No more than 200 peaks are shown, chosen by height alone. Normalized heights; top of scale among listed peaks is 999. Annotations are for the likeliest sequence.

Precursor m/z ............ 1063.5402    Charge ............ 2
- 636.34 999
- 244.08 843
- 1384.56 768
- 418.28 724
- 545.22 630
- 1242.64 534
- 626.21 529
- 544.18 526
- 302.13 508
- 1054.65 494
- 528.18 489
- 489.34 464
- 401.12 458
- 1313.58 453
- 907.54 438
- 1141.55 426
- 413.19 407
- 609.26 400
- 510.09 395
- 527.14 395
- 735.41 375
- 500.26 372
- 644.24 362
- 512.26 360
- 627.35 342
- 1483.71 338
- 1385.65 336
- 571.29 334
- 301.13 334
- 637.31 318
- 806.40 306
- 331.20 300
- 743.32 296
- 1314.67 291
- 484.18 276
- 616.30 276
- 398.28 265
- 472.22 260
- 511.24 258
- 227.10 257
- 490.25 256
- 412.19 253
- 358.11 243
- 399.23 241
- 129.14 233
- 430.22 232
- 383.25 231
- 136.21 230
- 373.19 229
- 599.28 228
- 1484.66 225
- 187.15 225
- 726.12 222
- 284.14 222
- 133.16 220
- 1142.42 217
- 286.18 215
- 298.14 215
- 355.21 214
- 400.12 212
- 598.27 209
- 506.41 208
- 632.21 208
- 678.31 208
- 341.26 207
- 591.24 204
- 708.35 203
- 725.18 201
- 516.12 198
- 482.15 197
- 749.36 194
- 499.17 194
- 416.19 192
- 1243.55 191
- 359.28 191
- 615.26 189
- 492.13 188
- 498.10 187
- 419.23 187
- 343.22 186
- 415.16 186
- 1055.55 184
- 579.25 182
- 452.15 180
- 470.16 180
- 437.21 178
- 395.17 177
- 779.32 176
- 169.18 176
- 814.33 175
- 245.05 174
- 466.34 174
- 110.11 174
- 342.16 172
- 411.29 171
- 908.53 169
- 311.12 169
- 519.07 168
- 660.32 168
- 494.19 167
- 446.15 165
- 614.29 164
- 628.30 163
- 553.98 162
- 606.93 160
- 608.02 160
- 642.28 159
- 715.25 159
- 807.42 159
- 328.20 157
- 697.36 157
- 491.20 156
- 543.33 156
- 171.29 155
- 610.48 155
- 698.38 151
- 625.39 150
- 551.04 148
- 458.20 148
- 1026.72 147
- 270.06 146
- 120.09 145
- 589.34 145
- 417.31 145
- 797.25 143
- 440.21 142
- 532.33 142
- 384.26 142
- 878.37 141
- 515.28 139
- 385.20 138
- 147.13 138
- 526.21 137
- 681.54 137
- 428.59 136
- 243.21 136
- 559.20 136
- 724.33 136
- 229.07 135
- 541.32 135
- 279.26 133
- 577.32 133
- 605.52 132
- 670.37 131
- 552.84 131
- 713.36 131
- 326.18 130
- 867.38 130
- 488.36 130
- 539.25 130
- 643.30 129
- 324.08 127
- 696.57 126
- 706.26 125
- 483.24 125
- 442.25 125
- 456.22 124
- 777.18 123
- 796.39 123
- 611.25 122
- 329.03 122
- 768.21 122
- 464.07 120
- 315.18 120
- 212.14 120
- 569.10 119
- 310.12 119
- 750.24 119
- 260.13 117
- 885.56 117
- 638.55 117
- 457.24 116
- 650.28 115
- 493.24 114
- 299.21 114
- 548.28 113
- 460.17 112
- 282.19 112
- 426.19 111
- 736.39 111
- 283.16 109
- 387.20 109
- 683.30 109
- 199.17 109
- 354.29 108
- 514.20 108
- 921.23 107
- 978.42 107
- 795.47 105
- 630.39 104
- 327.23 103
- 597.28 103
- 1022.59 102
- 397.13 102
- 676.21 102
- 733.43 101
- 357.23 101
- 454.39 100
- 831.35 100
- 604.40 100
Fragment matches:
- 147.13: y1
- 260.13: y2
- 331.20: y3
- 418.28: y4
- 489.34: y5
- 636.34: y6
- 735.41: y7
- 806.40: y8
- 907.54: y9
- 1141.55: y11
- 571.29: y11 2+
- 1242.64: y12
- 1313.58: y13
- 1384.56: y14
- 1483.71: y15
- 244.08: b2
- 358.11: b3
- 415.16: b4
- 544.18: b5
- 643.30: b6
- 472.22: y5-NH3
- 227.10: b2-NH3
- 397.13: b4-H2O
- 526.21: b5-H2O
- 527.14: b5-NH3
- 626.21: b6-NH3
- 724.33: b7-H2O
- 796.39: b8-NH3
- 867.38: b9-NH3
- 615.26: a6
- 120.09: imm F
- 419.23: y4 M+1
- 637.31: y6 M+1
- 736.39: y7 M+1
- 807.42: y8 M+1
- 908.53: y9 M+1
- 1142.42: y11 M+1
- 1243.55: y12 M+1
- 1314.67: y13 M+1
- 1385.65: y14 M+1
- 1484.66: y15 M+1
Peptide candidates:
* DQNGEVVAATSFTAVFASALK (prob. 0.99)
PTMs: none
Chemical formula: C94H148N24O32
Precursor mass error: -1.6 ppm
Cleavages seen: 18 of 20
From protein: Uncharacterized protein (SPN3US_0022, G5DEB5)
Species: Salmonella phage
Measured neutral mass: 2125.066 Da
Order not fixed by the main ion series: D1-Q2, S11-F12

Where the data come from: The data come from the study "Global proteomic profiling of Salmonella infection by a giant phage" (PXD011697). Taxon: Salmonella phage SPN3US. Experimental condition: material: cells; medium: M9CA medium with glucose. Digestion: trypsin. The measurements were made on Orbitrap Fusion Lumos. The fragment scans are low resolution (about ±0.5 m/z).